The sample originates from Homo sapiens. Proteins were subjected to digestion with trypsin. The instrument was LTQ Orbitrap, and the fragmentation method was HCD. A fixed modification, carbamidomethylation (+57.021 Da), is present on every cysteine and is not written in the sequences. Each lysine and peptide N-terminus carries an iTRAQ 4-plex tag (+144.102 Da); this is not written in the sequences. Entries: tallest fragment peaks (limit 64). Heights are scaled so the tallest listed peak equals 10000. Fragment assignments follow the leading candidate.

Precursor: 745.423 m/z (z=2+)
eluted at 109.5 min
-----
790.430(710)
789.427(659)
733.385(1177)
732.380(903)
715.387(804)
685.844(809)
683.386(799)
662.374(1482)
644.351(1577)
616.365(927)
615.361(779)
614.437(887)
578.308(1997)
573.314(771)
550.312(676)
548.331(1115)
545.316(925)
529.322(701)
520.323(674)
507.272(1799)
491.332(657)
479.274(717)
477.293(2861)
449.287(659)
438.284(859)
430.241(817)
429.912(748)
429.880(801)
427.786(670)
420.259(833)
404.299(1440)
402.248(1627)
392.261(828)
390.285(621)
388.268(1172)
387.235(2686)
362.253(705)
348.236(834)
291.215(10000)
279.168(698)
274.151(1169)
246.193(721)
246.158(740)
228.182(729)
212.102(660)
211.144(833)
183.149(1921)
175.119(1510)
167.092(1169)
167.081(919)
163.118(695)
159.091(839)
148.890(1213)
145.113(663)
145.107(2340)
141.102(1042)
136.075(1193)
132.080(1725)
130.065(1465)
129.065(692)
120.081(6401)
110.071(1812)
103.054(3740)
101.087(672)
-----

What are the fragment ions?
291.215 → y1 +K
477.293 → y2 +W
548.331 → y3 +A
662.374 → y4 +N
274.151 → b1 +E
387.235 → b2 +L
573.314 → b3 +W
644.351 → b4 +A
715.387 → b5 +A
246.158 → a1
545.316 → a3
159.091 → W immonium
145.107 → intact tag

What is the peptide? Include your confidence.
  ELWAALNAWK, almost certain

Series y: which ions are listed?
y1, y2, y3 and y4.

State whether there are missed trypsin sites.
The peptide contains none.